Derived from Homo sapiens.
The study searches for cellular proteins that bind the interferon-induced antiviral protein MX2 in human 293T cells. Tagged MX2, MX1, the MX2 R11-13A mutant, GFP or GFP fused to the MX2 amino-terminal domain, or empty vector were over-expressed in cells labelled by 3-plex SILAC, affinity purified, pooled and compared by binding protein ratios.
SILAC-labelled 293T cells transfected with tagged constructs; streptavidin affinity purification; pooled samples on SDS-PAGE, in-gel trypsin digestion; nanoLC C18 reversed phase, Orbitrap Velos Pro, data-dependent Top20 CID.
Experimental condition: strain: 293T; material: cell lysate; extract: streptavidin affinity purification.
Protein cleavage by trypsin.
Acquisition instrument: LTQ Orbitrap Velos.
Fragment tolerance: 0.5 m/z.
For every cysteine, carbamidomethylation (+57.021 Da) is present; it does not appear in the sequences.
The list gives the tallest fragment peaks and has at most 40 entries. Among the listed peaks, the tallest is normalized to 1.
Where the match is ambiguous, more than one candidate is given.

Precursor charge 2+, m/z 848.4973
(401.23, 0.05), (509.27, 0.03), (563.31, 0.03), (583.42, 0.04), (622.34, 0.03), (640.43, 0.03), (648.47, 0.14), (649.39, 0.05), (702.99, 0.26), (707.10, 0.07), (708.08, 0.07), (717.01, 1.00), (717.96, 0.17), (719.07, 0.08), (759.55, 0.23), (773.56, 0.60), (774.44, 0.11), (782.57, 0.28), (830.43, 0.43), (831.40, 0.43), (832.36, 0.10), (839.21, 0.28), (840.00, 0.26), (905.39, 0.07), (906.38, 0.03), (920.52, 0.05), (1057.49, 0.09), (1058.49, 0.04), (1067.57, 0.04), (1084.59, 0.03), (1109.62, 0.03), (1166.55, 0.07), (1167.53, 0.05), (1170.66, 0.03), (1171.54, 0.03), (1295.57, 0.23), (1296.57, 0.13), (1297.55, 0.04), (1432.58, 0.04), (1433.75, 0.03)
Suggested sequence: ALVNQLHER(+6)VEHIK(+4)
Confidence: 99%
Close rivals: -
Mods: a heavy SILAC label on R9 and a SILAC label on K14
Chemical formula: C68[13C]6H120[2H]4N24O21
Error: -1.5 ppm
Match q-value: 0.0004
Source protein: Methylcrotonoyl-CoA carboxylase beta chain, mitochondrial (MCCC2, Q9HCC0)
Location: 51-64
Taxon: Homo sapiens
Observed mass: 1694.980 Da
Identified fragments: 401.23 (y3), 920.52 (y7), 1057.49 (y8), 1170.66 (y9), 905.39 (b8), 1067.57 (b9), 1166.55 (b10), 1295.57 (b11), 648.47 (b11++), 1432.58 (b12), 717.01 (b12++), 773.56 (b13++), 509.27 (b5-NH3), 622.34 (b6-NH3), 839.21 (precursor-H2O++), 906.38 (b8 isotope), 1058.49 (y8 isotope), 1167.53 (b10 isotope), 1171.54 (y9 isotope), 1296.57 (b11 isotope), 1433.75 (b12 isotope)